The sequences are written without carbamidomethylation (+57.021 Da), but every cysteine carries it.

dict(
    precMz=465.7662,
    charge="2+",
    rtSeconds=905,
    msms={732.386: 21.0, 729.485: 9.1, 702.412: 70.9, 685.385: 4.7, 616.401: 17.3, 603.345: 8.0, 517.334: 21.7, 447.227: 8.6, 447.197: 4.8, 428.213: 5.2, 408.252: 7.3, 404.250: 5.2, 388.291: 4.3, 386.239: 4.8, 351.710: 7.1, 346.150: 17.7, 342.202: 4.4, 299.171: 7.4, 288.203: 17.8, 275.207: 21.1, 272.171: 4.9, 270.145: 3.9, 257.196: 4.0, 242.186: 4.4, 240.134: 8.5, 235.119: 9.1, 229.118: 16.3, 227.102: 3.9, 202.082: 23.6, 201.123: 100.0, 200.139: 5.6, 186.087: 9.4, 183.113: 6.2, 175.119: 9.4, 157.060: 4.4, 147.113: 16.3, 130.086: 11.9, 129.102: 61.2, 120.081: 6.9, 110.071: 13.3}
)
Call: DLGQLEKK - 99%
PTMs: none
Molecular formula: C40H71N11O14
Theoretical neutral mass: 929.5182 Da
Precursor mass error: -0.4 ppm
Share of listed intensity explained: 63%
Cleavages seen: 6 of 7
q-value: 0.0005
From protein: Dystrophin (DMD, P11532)
Location: 2322-2329
Observed mass: 929.518 Da
Identified fragments:
ion	m/z
y1-H2O	129.102
y1-NH3	130.086
y1	147.113
internal-GQ	186.087
a2	201.123
b2	229.118
y2-H2O	257.196
y2	275.207
internal-LGQ	299.171
y6++	351.710
y3-H2O	386.239
y3	404.250
y7++	408.252
internal-GQLE	428.213
y4	517.334
y6-NH3	685.385
y6	702.412

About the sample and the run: The biological source of the sample is Homo sapiens. Recorded for this sample: material: right atrium biopsy; clinical group: mitral valve regurgitation; fraction: 3. Digestion: trypsin. Spectra from Q Exactive, fragmentation method HCD.